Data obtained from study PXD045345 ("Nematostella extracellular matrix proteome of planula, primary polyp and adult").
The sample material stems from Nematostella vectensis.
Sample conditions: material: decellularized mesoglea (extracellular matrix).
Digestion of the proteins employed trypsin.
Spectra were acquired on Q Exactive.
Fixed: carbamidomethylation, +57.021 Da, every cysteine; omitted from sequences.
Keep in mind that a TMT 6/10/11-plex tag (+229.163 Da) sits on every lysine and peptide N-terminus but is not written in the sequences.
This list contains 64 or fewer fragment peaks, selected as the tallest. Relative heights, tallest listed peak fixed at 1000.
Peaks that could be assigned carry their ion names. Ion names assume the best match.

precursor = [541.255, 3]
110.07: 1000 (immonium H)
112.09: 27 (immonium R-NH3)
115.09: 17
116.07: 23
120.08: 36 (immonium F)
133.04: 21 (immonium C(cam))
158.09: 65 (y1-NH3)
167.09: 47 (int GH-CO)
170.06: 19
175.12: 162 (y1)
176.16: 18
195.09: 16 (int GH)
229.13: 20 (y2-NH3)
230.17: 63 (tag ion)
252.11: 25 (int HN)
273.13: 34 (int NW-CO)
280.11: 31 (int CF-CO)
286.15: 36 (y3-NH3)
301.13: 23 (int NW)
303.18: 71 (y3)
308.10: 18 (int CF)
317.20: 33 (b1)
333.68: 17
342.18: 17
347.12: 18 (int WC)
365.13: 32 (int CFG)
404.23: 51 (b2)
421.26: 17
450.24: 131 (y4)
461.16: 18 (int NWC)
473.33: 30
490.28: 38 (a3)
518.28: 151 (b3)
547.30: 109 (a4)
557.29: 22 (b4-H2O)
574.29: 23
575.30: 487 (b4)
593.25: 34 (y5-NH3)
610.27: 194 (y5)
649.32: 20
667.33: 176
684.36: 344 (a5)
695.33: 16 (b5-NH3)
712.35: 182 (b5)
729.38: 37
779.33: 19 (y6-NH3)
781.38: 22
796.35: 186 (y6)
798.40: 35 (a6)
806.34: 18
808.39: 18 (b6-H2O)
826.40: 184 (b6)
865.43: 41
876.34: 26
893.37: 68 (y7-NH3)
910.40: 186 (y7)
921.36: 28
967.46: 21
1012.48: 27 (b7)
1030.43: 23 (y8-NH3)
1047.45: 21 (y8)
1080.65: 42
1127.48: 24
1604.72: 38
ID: SSNGHNWCFGAR (99%)
Modified residues: only the fixed ones; Molecular formula: C66[13C]4H101N22[15N]O20S; Calculated monoisotopic mass: 1620.7418 Da; Backbone bonds with an ion: 10 of 11; Protein match: Uncharacterized protein (NEMVEDRAFT_v1g214960, A7SNH9); Species: Nematostella vectensis; Neutral mass: 1620.743 Da; Order not fixed by the main ion series: G10-A11